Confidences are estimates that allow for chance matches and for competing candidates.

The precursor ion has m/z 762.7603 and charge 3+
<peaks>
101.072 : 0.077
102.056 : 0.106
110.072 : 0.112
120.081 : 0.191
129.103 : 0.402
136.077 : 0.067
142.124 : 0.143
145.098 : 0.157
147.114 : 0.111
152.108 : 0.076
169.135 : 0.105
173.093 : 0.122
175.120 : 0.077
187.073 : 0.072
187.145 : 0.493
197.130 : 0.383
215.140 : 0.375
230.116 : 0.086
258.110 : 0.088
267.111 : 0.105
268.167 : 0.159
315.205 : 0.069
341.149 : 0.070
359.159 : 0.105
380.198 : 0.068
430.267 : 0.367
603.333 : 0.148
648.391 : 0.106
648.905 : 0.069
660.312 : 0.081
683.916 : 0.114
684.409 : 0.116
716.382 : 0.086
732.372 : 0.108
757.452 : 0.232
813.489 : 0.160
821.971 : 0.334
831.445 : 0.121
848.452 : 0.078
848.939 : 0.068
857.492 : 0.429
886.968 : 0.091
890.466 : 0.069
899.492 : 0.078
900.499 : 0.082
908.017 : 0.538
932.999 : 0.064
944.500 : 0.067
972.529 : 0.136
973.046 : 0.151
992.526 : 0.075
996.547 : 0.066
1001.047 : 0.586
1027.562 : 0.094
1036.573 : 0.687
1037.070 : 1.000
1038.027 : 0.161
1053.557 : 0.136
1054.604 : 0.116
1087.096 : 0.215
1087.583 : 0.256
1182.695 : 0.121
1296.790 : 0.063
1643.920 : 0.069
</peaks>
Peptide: LTAGETAEFALQQIRNLPSVK (confident, 99%)
PTMs: none | Error: +9.2 ppm | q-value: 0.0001 | Species: Acididesulfobacillus acetoxydans | Neutral mass: 2285.259 Da | Order not shown by the fragments: Q12-I14, R15-L17, P18-V20
Peak assignments: 147.114 y1, 430.267 y4, 813.489 y7, 1182.695 y10, 648.391 y11++, 683.916 y12++, 757.452 y13++, 821.971 y14++, 857.492 y15++, 908.017 y16++, 972.529 y17++, 1001.047 y18++, 1036.573 y19++, 1087.096 y20++, 215.140 b2, 129.103 y1-H2O, 315.205 y3-H2O, 899.492 y16-NH3++, 992.526 y18-NH3++, 1027.562 y19-H2O++, 197.130 b2-H2O, 268.167 b3-H2O, 187.145 a2, 145.098 int. TA-CO, 173.093 int. TA, 187.073 int. GE, 230.116 int. TAG, 258.110 int. AGE, 359.159 int. TAGE, 101.072 Q immonium, 102.056 E immonium, 120.081 F immonium, 1037.070 y19++ isotope

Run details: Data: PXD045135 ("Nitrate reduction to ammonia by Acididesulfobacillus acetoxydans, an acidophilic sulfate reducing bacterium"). Sample organism: Acididesulfobacillus acetoxydans. Conditions of this sample: strain: DSM 29876; material: cells; medium: anoxic basal medium with glycerol and yeast extract; time: mid-exponential phase; treatment: sulfate as electron acceptor (20 mM sulfate). Protein cleavage by trypsin. Acquisition: HCD on Orbitrap Exploris 480.